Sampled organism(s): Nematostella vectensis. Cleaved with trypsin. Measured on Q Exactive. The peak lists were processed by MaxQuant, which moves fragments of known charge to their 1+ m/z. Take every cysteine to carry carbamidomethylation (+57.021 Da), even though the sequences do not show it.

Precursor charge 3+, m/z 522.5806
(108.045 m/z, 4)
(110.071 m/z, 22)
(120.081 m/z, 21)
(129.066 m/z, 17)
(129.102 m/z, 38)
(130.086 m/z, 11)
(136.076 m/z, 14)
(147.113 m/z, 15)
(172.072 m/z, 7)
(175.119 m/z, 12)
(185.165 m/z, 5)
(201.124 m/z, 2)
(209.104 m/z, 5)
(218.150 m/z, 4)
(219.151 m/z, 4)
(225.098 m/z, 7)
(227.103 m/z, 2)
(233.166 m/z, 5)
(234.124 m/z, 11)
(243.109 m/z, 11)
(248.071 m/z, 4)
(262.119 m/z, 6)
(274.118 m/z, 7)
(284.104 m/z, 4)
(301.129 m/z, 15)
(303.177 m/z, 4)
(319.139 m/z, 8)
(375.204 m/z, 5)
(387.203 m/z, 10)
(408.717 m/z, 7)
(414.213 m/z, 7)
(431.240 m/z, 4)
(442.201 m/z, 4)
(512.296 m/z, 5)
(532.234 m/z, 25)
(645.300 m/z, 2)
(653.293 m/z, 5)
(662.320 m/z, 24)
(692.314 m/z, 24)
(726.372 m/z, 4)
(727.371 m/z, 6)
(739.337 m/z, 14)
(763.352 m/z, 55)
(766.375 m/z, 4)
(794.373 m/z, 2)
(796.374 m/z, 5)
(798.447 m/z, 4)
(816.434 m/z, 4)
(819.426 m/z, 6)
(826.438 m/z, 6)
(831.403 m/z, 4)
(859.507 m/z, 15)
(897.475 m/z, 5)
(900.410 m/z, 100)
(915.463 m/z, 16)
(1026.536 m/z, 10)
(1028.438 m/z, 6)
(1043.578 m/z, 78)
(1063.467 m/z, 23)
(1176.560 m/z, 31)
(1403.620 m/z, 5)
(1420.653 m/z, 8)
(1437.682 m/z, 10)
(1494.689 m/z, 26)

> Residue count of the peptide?
Its length is 13 residues.

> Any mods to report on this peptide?
No, nothing to report.

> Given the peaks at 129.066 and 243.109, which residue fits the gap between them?
For a gap of 114.043, the match is asparagine (N), with residue mass 114.043.

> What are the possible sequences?
AGNFLYHACTQQR
Conf.: very high

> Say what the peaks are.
{"175.119": "y1", "303.177": "y2", "431.240": "y3", "692.314": "y5", "763.352": "y6", "900.410": "y7", "1063.467": "y8", "1176.560": "y9", "662.320": "y10²⁺", "1437.682": "y11", "1494.689": "y12", "129.066": "b2", "243.109": "b3", "414.213": "y3-NH3", "1420.653": "y11-NH3", "739.337": "y12-NH3²⁺", "225.098": "b3-H2O", "172.072": "int GN", "209.104": "int HA", "234.124": "int NF-CO", "262.119": "int NF", "301.129": "int YH", "319.139": "int GNF", "375.204": "int NFL", "110.071": "imm(H)", "120.081": "imm(F)", "136.076": "imm(Y)"}

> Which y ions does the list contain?
y1, y2, y3, y5, y6, y7, y8, y9, y10, y11 and y12.

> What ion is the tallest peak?
The annotation at m/z 900.410 is y7, which stands for the last 7 residues (HACTQQR), charge 1+.